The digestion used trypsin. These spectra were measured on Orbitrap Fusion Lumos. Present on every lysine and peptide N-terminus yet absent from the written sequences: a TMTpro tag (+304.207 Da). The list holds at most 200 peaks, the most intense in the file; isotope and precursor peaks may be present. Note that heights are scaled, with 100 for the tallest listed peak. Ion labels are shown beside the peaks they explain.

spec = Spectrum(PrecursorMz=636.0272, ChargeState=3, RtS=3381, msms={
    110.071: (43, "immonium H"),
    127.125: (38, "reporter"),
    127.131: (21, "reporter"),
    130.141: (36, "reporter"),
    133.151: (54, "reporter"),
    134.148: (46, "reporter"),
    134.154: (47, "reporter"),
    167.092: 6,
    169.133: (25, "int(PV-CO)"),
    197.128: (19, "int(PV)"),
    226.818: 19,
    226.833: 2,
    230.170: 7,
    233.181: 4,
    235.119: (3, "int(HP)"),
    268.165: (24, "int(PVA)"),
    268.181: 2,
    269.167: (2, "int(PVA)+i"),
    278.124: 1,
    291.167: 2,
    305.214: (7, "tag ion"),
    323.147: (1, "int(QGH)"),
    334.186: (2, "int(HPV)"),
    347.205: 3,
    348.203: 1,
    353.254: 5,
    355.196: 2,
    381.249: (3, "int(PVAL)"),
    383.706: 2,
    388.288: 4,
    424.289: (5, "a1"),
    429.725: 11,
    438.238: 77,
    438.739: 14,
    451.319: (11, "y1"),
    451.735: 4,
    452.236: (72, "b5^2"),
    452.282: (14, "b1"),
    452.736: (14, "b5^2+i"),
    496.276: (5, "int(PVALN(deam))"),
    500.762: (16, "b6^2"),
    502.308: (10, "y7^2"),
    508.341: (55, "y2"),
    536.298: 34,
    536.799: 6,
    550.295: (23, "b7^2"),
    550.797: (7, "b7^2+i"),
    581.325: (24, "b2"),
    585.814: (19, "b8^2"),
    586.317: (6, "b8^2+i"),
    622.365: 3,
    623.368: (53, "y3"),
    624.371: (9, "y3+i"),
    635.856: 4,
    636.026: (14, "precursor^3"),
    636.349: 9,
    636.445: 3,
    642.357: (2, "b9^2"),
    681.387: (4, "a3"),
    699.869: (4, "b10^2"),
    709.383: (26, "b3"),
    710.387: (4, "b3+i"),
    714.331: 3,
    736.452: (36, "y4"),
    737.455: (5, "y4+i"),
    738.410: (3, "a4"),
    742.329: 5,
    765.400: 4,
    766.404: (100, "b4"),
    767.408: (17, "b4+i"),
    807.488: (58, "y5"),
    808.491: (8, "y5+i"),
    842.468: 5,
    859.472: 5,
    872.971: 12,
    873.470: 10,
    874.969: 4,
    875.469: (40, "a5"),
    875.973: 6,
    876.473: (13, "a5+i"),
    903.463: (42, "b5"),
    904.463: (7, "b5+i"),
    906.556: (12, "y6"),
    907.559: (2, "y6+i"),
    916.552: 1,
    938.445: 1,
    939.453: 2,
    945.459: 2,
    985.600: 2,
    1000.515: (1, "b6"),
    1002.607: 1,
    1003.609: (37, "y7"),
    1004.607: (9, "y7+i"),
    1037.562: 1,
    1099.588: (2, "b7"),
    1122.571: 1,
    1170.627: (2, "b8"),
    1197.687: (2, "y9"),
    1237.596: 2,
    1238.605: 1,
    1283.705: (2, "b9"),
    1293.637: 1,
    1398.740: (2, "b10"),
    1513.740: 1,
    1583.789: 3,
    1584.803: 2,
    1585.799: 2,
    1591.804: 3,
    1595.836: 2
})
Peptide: FEQGHPVALN(deam)GK - almost certain
Calculated monoisotopic mass: 1905.0605 Da | Mass error: -0.4 ppm | Share of listed intensity explained: 79% | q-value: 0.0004 | Order not fixed by the main ion series: none